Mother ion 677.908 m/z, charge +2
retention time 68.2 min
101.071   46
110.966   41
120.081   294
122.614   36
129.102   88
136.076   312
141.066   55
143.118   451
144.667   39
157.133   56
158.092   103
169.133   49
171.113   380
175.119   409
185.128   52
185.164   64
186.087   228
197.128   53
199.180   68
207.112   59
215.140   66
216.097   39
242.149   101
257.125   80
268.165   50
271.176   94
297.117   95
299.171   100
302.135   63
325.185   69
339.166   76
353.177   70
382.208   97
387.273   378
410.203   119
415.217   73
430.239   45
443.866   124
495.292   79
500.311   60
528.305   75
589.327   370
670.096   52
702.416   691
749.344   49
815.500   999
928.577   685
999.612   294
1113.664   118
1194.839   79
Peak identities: 143.118 [a2], 157.133 [int(LA-CO)], 158.092 [y1-NH3], 171.113 [b2], 175.119 [y1], 185.128 [int(LA)], 186.087 [int(AN)], 242.149 [b3], 257.125 [int(ANA)], 271.176 [y2-NH3], 299.171 [int(LAN)], 302.135 [int(SDV)], 339.166 [b4-NH3], 387.273 [y3], 410.203 [b5-NH3], 415.217 [int(ISDV)], 500.311 [y9++], 589.327 [y5], 702.416 [y6], 815.500 [y7], 928.577 [y8], 999.612 [y9], 1113.664 [y10]
Match: GLANALLISDVIR (confidence 99%)
Elemental formula: C60H107N17O18
Backbone bonds with an ion: 9 of 12
Protein match: Aldehyde-alcohol dehydrogenase (adhE, A0A0B7H3C5)
Residues: 735-747
Peptide ends: one end was not made by the enzyme

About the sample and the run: The proteins underwent trypsin digestion. Acquired on Q Exactive.